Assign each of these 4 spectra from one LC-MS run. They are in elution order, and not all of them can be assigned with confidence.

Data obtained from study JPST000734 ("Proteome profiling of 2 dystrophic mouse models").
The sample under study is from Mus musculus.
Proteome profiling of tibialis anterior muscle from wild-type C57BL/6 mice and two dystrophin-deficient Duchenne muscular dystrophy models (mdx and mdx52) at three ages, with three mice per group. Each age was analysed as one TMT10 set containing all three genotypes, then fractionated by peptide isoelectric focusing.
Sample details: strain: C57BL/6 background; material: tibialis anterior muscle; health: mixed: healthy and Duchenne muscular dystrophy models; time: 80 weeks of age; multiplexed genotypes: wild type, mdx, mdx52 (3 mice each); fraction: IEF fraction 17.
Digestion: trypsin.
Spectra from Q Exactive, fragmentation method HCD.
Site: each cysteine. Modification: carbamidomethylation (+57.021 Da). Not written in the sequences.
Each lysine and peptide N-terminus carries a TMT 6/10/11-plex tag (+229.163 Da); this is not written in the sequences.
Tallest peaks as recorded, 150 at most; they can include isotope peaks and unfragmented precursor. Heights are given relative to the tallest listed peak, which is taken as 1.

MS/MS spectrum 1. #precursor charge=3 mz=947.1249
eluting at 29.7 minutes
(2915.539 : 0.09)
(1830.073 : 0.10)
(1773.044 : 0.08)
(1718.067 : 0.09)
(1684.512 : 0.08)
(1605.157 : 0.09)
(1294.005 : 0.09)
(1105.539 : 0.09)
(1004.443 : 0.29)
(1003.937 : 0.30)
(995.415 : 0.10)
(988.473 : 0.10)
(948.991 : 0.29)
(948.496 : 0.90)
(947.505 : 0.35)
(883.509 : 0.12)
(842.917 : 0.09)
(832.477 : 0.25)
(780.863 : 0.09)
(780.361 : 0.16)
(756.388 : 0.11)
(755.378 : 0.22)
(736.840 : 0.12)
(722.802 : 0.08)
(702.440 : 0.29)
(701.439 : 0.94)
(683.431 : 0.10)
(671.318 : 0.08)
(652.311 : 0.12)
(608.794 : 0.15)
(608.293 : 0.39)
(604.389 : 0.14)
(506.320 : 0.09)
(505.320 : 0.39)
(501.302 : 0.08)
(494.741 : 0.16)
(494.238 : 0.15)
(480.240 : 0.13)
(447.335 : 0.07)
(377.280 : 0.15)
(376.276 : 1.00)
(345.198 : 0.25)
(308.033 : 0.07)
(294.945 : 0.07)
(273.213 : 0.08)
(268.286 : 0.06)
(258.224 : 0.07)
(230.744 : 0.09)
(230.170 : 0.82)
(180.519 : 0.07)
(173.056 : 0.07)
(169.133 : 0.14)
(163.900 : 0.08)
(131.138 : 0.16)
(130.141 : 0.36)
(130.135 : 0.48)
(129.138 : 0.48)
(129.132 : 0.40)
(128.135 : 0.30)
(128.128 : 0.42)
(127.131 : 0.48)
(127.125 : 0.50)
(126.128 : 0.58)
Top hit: DRNENEVESTSSANEDMPVEK with an M+1 precursor
Chance of being right: 90%
Labelled peaks: 376.276 [y1], 505.320 [y2], 604.389 [y3], 701.439 [y4], 832.477 [y5], 345.198 [b1], 501.302 [b2], 494.238 [b6(2+)], 608.293 [b8(2+)], 1003.937 [b16(2+)], 683.431 [y4-H2O], 736.840 [b11-H2O(2+)], 780.361 [b12-H2O(2+)], 995.415 [b16-NH3(2+)], 230.170 [intact tag], 126.128 [tag reporter], 127.125 [tag reporter], 127.131 [tag reporter], 128.128 [tag reporter], 128.135 [tag reporter], 129.132 [tag reporter], 129.138 [tag reporter], 130.135 [tag reporter], 130.141 [tag reporter], 131.138 [tag reporter], 377.280 [y1 13C], 494.741 [b6(2+) 13C], 506.320 [y2 13C], 608.794 [b8(2+) 13C], 702.440 [y4 13C], 780.863 [b12-H2O(2+) 13C], 1004.443 [b16(2+) 13C]

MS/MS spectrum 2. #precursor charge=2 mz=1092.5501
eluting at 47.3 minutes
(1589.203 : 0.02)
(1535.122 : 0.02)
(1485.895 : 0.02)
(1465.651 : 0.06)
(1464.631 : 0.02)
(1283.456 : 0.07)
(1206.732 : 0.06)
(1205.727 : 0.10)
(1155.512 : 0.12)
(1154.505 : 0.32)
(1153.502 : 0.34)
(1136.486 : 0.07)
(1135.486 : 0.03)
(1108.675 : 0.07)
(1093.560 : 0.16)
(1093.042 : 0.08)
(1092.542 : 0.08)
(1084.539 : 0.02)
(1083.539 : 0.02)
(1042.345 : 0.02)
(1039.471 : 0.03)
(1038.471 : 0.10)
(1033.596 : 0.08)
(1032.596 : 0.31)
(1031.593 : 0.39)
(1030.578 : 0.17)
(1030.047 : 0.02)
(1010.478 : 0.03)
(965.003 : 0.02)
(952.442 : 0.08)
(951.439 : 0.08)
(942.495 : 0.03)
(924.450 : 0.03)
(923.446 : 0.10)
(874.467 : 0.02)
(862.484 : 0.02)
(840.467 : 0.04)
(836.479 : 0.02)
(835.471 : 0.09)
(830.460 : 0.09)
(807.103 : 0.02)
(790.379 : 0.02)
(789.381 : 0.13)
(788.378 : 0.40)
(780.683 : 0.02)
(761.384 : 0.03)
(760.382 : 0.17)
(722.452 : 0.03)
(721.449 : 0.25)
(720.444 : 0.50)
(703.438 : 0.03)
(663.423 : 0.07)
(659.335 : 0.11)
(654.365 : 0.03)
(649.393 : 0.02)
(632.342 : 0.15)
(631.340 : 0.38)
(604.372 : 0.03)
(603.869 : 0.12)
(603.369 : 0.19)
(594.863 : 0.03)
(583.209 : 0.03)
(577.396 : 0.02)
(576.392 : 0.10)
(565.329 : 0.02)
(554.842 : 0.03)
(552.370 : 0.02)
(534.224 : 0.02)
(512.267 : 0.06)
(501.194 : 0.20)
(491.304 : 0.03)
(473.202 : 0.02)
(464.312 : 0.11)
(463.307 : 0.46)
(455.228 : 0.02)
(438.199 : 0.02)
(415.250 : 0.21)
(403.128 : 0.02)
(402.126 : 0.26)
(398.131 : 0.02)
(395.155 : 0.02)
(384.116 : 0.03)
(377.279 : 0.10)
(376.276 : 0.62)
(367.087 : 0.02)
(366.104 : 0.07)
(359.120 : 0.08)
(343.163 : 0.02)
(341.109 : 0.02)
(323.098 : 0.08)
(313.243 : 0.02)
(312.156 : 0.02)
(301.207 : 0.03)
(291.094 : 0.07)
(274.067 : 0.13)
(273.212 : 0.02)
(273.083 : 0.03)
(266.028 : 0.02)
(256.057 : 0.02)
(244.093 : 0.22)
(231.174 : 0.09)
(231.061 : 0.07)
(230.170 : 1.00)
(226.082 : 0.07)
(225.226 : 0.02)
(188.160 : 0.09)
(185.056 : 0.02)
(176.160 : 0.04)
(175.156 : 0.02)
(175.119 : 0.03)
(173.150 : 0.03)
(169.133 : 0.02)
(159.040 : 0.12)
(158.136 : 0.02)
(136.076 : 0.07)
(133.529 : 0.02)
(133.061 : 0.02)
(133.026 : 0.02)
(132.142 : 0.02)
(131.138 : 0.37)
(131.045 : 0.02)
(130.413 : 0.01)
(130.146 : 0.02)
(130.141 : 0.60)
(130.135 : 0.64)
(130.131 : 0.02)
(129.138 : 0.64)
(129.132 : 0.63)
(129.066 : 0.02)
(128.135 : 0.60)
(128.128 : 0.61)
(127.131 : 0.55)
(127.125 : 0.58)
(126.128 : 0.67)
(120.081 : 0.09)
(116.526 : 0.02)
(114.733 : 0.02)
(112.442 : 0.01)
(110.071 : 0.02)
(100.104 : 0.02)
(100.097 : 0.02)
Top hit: AD(-h2o)NFEYSDPVDGSISK
Chance of being right: 85%
Not ruled out: anything else, 15%
Labelled peaks: 376.276 [y1], 463.307 [y2], 576.392 [y3], 663.423 [y4], 720.444 [y5], 835.471 [y6], 1031.593 [y8], 301.207 [b1], 512.267 [b3], 659.335 [b4], 788.378 [b5], 951.439 [b6], 1038.471 [b7], 1153.502 [b8], 1135.486 [b8-H2O], 273.212 [a1], 631.340 [a4], 760.382 [a5], 923.446 [a6], 1010.478 [a7], 1083.539 [parent-H2O(2+)], 1092.542 [parent(2+)], 312.156 [internal DPV], 120.081 [immonium F], 136.076 [immonium Y], 230.170 [intact tag], 126.128 [tag reporter], 127.125 [tag reporter], 127.131 [tag reporter], 128.128 [tag reporter], 128.135 [tag reporter], 129.132 [tag reporter], 129.138 [tag reporter], 130.131 [tag reporter], 130.135 [tag reporter], 130.141 [tag reporter], 130.146 [tag reporter], 131.138 [tag reporter], 132.142 [tag reporter 13C], 231.174 [intact tag 13C], 377.279 [y1 13C], 464.312 [y2 13C], 577.396 [y3 13C], 632.342 [a4 13C], 721.449 [y5 13C], 722.452 [y5 13C2], 761.384 [a5 13C], 789.381 [b5 13C], 790.379 [b5 13C2], 836.479 [y6 13C], 924.450 [a6 13C], 952.442 [b6 13C], 1032.596 [y8 13C], 1033.596 [y8 13C2], 1039.471 [b7 13C], 1093.042 [parent(2+) 13C], 1154.505 [b8 13C], 1155.512 [b8 13C2]

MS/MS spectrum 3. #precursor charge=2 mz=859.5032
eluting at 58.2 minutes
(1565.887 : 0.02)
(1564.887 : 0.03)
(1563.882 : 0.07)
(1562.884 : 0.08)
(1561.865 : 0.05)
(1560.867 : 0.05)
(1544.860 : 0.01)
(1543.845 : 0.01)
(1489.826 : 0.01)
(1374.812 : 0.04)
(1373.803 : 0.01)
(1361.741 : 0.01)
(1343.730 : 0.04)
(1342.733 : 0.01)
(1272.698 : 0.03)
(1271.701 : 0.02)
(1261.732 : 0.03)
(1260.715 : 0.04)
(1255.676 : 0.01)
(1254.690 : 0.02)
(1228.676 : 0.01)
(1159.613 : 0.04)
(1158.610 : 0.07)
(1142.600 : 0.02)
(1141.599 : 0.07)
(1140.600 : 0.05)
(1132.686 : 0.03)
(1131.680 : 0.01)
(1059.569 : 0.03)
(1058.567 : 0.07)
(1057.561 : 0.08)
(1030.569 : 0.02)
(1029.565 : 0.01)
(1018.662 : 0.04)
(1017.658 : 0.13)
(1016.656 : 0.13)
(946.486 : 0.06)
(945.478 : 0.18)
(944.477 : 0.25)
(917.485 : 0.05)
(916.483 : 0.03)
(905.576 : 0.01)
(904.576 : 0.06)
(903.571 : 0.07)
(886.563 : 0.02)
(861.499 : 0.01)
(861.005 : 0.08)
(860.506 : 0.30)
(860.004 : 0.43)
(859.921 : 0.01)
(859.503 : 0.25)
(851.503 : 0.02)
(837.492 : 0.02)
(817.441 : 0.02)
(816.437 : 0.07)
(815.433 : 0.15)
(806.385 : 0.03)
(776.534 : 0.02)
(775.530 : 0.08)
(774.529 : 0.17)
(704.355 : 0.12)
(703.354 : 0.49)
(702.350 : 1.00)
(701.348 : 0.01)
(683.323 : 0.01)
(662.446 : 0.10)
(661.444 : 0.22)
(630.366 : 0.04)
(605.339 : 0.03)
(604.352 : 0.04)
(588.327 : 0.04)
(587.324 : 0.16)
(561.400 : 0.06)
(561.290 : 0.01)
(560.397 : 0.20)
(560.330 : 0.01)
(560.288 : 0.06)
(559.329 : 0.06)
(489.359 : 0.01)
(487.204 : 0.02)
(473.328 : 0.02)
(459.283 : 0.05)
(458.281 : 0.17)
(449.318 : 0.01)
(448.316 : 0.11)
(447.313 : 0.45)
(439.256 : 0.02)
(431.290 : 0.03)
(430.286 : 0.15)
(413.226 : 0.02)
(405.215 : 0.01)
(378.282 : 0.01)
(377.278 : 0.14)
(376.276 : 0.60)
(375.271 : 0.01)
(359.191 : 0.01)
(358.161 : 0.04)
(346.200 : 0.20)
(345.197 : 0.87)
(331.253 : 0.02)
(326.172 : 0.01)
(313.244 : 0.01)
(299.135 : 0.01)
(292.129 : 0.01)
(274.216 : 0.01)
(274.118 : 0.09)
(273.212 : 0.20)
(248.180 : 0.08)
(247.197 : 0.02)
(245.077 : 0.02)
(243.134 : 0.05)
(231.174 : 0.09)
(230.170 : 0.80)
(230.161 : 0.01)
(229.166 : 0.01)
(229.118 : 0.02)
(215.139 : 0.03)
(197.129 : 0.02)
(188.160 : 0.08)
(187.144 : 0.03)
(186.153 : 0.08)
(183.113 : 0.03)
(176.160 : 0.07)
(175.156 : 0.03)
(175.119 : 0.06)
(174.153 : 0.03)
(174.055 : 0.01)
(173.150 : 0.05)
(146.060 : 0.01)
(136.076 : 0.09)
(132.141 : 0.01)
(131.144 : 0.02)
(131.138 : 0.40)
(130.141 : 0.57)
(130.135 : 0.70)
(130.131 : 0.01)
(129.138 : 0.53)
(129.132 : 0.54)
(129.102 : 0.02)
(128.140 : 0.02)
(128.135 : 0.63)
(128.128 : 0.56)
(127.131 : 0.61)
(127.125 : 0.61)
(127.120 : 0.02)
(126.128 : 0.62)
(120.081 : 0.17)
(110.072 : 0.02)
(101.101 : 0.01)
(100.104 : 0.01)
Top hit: no peptide assigned

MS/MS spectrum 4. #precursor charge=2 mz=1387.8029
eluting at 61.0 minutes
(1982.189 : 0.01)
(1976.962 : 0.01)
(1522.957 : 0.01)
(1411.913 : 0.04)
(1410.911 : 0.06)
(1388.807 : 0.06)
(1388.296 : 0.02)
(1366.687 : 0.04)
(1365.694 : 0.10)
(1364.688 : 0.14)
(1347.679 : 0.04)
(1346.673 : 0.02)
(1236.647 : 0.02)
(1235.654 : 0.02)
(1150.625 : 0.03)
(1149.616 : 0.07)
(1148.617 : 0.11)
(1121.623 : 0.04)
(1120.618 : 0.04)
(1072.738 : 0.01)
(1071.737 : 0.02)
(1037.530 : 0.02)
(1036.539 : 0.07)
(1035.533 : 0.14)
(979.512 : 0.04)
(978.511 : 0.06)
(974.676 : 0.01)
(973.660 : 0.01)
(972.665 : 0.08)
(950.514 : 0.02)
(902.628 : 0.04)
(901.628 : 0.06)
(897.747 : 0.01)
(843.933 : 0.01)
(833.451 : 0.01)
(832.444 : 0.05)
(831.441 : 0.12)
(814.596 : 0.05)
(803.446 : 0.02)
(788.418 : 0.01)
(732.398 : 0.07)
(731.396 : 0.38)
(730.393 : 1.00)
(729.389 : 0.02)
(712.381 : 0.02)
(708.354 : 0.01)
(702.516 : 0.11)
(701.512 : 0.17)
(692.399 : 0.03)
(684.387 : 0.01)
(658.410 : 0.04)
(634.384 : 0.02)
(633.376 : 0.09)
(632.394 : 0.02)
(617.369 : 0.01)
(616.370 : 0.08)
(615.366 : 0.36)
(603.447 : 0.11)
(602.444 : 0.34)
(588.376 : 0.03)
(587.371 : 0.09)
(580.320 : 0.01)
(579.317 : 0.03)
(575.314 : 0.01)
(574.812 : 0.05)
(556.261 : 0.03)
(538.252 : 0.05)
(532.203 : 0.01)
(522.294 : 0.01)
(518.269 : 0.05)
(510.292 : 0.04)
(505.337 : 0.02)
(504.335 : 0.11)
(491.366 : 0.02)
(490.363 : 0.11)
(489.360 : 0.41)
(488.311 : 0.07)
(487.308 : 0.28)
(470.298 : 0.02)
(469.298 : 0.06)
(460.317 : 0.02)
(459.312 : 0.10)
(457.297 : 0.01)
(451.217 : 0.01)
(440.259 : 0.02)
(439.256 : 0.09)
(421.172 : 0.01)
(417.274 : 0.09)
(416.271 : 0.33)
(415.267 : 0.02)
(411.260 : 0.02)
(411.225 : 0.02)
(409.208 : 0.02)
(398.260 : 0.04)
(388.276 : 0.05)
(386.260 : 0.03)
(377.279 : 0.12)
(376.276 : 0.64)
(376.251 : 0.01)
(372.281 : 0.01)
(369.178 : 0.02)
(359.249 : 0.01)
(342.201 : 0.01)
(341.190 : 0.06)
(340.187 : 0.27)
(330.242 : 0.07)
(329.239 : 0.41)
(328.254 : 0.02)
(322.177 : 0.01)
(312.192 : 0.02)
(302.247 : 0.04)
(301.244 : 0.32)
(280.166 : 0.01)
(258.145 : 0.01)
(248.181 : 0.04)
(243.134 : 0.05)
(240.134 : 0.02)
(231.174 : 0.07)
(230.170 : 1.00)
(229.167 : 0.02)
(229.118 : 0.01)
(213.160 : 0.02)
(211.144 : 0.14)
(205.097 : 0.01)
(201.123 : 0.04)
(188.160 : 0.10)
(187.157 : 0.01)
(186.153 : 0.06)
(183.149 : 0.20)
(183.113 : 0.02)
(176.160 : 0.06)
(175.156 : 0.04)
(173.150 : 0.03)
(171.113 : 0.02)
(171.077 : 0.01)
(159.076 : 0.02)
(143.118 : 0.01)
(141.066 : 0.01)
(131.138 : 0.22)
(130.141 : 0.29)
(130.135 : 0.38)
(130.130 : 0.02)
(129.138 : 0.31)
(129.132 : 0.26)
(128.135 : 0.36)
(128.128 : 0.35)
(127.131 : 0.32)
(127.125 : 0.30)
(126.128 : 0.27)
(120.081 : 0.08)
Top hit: VSAQN(deam)TFGISEPLEVASIVIIK
Chance of being right: 99%
Labelled peaks: 376.276 [y1], 489.360 [y2], 602.444 [y3], 701.512 [y4], 814.596 [y5], 901.628 [y6], 972.665 [y7], 1071.737 [y8], 1410.911 [y11], 329.239 [b1], 416.271 [b2], 487.308 [b3], 615.366 [b4], 730.393 [b5], 831.441 [b6], 978.511 [b7], 1035.533 [b8], 1148.617 [b9], 1235.654 [b10], 1364.688 [b11], 359.249 [y1-NH3], 398.260 [b2-H2O], 469.298 [b3-H2O], 712.381 [b5-H2O], 1346.673 [b11-H2O], 301.244 [a1], 388.276 [a2], 459.312 [a3], 587.371 [a4], 803.446 [a6], 950.514 [a7], 1120.618 [a9], 141.066 [internal SA-H2O], 143.118 [internal GI-CO], 159.076 [internal SA], 171.113 [internal GI], 183.113 [internal IS-H2O], 183.149 [internal PL-CO], 201.123 [internal IS], 205.097 [internal FG], 211.144 [internal PL], 213.160 [internal IV], 229.118 [internal EV], 240.134 [internal GIS-H2O], 243.134 [internal LE], 258.145 [internal GIS], 322.177 [internal EPL-H2O], 340.187 [internal EPL], 342.201 [internal LEV], 421.172 [internal N(deam)TFG], 439.256 [internal PLEV], 510.292 [internal PLEVA], 120.081 [immonium F], 230.170 [intact tag], 126.128 [tag reporter], 127.125 [tag reporter], 127.131 [tag reporter], 128.128 [tag reporter], 128.135 [tag reporter], 129.132 [tag reporter], 129.138 [tag reporter], 130.130 [tag reporter], 130.135 [tag reporter], 130.141 [tag reporter], 131.138 [tag reporter], 231.174 [intact tag 13C], 302.247 [a1 13C], 330.242 [b1 13C], 341.190 [internal EPL 13C], 377.279 [y1 13C], 417.274 [b2 13C], 440.259 [internal PLEV 13C], 460.317 [a3 13C], 470.298 [b3-H2O 13C], 488.311 [b3 13C], 490.363 [y2 13C], 491.366 [y2 13C2], 588.376 [a4 13C], 603.447 [y3 13C], 616.370 [b4 13C], 617.369 [b4 13C2], 702.516 [y4 13C], 731.396 [b5 13C], 732.398 [b5 13C2], 832.444 [b6 13C], 833.451 [b6 13C2], 902.628 [y6 13C], 973.660 [y7 13C], 979.512 [b7 13C], 1036.539 [b8 13C], 1072.738 [y8 13C], 1121.623 [a9 13C], 1149.616 [b9 13C], 1150.625 [b9 13C2], 1236.647 [b10 13C], 1365.694 [b11 13C], 1366.687 [b11 13C2], 1411.913 [y11 13C]